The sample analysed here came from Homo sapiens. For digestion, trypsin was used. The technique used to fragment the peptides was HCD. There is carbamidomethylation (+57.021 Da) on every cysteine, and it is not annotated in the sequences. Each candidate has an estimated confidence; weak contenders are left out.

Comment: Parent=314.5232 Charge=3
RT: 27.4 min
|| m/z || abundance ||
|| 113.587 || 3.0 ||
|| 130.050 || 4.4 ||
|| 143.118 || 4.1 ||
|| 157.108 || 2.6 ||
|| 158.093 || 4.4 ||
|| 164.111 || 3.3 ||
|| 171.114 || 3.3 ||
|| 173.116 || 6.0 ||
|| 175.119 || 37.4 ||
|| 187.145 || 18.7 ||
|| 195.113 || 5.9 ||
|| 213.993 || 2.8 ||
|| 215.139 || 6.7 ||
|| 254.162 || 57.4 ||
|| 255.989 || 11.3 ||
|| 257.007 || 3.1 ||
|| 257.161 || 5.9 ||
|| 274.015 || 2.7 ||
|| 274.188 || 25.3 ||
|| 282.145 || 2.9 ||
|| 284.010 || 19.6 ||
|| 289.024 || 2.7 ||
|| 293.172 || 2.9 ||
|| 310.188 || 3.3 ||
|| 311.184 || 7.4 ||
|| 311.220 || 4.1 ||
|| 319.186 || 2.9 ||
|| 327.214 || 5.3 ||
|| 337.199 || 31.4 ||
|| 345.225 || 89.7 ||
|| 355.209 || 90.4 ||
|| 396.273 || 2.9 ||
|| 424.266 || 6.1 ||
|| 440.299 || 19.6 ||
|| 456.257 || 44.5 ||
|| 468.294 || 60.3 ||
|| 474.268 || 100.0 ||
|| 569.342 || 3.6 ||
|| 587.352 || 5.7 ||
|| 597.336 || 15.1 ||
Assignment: RPTLQ[Deamidated]AVR
Est. probability: 99%
PTMs: deamidation on Q5
Theoretical neutral mass: 940.5454 Da
Error: +2.5 ppm
Intensity explained: 87%
Bonds covered: 6 of 7
Order taken from the database: R1-P2
Labelled peaks: y1 at 175.119, y2 at 274.188, y3 at 345.225, y3(2+) at 173.116, y4 at 474.268, y5 at 587.352, b2 at 254.162, b3 at 355.209, b4 at 468.294, b5 at 597.336, y1-H2O at 157.108, y1-NH3 at 158.093, y2-NH3 at 257.161, y4-H2O at 456.257, b3-H2O at 337.199, a3 at 327.214, a4 at 440.299, a5 at 569.342, internal-AV-CO at 143.118, internal-AV at 171.114, internal-TL-CO at 187.145, internal-TL at 215.139